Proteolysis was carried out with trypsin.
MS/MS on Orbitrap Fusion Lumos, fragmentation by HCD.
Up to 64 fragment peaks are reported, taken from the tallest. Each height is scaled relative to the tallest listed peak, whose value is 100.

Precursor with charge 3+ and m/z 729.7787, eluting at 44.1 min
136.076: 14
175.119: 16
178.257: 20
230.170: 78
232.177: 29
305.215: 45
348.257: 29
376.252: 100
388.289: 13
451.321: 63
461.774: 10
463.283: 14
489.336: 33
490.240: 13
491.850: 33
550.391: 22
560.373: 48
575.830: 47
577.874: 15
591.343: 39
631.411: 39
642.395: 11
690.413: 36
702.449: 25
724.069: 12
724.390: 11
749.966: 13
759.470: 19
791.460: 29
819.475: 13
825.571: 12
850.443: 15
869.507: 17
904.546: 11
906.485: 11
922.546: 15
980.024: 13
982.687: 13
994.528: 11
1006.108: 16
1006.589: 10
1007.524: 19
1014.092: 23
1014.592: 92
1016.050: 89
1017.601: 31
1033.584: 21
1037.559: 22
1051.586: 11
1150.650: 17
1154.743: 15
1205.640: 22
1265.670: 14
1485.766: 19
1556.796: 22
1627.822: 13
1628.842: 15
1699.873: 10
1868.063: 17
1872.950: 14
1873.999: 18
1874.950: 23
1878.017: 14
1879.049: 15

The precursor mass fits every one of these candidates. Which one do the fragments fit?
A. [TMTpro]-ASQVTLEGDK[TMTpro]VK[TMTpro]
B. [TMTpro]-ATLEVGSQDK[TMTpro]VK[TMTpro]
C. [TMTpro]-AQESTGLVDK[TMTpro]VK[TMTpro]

Select A ([TMTpro]-ASQVTLEGDK[TMTpro]VK[TMTpro]). Matched b and y ions by option: 16 for A, 7 for B and 7 for C.

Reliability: very high
Interpreted peaks:
whole tag 305.215
a1 348.257
b1 376.252
y1 451.321
b2 463.283
y3(2+) 491.850
y2 550.391
y5(2+) 577.874
b3 591.343
y6(2+) 642.395
b4 690.413
b5 791.460
b10(2+) 819.475
b6 904.546
y3 982.687
b7 1033.584
y5 1154.743
b9 1205.640